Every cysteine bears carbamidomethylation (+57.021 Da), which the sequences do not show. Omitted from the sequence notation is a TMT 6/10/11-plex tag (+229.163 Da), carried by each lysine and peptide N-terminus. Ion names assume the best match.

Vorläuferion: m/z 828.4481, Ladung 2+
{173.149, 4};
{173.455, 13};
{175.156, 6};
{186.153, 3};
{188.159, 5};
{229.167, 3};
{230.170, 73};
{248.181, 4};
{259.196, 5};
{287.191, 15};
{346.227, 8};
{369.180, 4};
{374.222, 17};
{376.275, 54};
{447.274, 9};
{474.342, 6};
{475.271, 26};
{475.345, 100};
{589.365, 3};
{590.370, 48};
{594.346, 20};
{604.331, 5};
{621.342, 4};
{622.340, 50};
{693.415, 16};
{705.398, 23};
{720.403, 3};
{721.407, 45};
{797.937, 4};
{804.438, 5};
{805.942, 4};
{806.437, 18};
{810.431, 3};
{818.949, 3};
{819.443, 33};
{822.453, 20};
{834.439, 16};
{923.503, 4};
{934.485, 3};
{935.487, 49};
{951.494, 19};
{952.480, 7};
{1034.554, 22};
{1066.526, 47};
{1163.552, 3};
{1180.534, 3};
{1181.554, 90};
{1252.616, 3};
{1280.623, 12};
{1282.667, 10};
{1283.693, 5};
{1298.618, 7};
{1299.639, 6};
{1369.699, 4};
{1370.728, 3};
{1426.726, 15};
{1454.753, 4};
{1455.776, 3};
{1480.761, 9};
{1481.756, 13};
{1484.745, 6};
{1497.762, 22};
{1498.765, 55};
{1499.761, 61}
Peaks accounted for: 376.28: y1 +K, 475.35: y2 +V, 590.37: y3 +D, 705.40: y4 +D, 834.44: y5 +E, 935.49: y6 +T, 1034.55: y7 +V, 1282.67: y9 +TF, 1369.70: y10 +S, 287.19: b1 +G, 374.22: b2 +S, 475.27: b3 +T, 622.34: b4 +F, 721.41: b5 +V, 822.45: b6 +T, 951.49: b7 +E, 1066.53: b8 +D, 1181.55: b9 +D, 1280.62: b10 +V, 604.33: b4-H2O, 804.44: b6-H2O, 259.20: a1, 346.23: a2, 447.27: a3, 594.35: a4, 693.42: a5, 923.50: a7, 1252.62: a10, 819.44: prec-H2O²⁺, 230.17: intact tag
Peptide: GSTFVTEDDVK
ID confidence: confident
Next best: none in contention
Modifications: only the fixed ones | Chemical formula: C67[13C]8H120N14[15N]2O25 | Theoretical neutral mass: 1654.8820 Da | Precursor mass error: -0.2 ppm | Explained intensity: 73% | Bond coverage: 10 of 10 | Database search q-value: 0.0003 | Precursor neutral mass: 1654.882 Da

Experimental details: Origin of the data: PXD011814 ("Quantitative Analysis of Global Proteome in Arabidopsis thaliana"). The origin of the sample is Arabidopsis thaliana. Sample conditions: material: seedling. Digested with trypsin. Instrument: Q Exactive; fragmentation: HCD.